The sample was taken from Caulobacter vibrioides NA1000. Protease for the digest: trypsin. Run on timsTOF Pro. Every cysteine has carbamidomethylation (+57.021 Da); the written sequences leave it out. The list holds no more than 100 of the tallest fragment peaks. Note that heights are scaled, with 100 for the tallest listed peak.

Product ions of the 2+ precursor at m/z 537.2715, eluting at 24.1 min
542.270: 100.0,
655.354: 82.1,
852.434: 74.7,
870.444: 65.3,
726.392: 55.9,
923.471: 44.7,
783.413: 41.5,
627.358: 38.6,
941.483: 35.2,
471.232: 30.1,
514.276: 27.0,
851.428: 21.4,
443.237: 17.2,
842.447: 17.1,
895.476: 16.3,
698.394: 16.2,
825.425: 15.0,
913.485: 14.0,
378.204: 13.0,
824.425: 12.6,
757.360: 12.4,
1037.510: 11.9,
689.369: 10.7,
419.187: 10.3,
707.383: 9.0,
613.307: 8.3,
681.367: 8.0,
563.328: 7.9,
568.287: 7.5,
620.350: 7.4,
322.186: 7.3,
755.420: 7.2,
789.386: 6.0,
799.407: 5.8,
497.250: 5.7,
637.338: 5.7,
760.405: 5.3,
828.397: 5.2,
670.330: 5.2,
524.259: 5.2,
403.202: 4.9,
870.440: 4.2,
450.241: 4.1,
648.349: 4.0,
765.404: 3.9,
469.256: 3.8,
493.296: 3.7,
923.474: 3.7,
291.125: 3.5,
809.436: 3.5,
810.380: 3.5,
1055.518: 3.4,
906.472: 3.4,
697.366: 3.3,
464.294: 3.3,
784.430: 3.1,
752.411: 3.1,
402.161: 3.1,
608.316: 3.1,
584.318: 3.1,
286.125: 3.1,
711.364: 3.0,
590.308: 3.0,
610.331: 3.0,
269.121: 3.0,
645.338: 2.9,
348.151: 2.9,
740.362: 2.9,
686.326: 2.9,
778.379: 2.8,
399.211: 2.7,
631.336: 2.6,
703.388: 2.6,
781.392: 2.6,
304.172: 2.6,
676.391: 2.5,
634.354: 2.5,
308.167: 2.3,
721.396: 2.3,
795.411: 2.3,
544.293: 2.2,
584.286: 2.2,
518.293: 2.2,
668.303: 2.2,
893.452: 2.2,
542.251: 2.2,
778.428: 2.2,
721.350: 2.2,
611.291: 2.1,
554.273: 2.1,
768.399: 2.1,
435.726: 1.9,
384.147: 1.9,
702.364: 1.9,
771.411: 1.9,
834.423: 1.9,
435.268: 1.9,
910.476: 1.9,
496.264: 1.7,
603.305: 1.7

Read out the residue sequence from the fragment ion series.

Precursor m/z 537.2715 at 2+ works out to 1072.528 Da neutral mass.

y series, read from the C-terminus, starting from water plus a proton (19.018):
y? 291.125: +272.107 = an unassigned stretch
y? 348.151: +57.026 = G
y? 419.187: +71.036 = A
y? 603.305: +184.118 = tentatively A + L/I, order unknown
y? 740.362: +137.057 = H
y? 910.476: +170.114 = tentatively A + V, or G + L/I, order unknown
From the end of the y ladder to the whole peptide (MH+): 163.06 = Y

For the b series, read from the N-terminus and start from a proton (1.007):
b? 471.232: +470.225 = an unassigned stretch
b? 542.270: +71.038 = A
b? 655.354: +113.084 = L/I
b? 726.392: +71.038 = A
b? 783.413: +57.021 = G
b? 870.444: +87.031 = S
b? 941.483: +71.039 = A
Difference between MH+ less water and the last b ion: 114.04 = N

Combined: Y(170.114 Da)HALAGSAN. These steps give only the mass of each gap. L = Leu or Ile.

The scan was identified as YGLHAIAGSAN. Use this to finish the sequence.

- GL: calculated 170.106, observed 170.114
The whole peptide comes to 1072.530 Da, against 1072.528 measured.

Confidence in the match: very high, 99%
Assignments:
  291.125 y3
  322.186 internal-LHA
  348.151 y4
  402.161 y5-NH3
  419.187 y5
  435.268 internal-LHAI
  435.726 b9++
  443.237 a4
  471.232 b4
  514.276 a5
  524.259 b5-H2O
  542.270 b5
  603.305 y7
  627.358 a6
  637.338 b6-H2O
  655.354 b6
  698.394 a7
  726.392 b7
  740.362 y8
  755.420 a8
  765.404 b8-H2O
  783.413 b8
  842.447 a9
  852.434 b9-H2O
  870.444 b9
  893.452 y10-NH3
  910.476 y10
  913.485 a10
  923.474 b10-H2O
  941.483 b10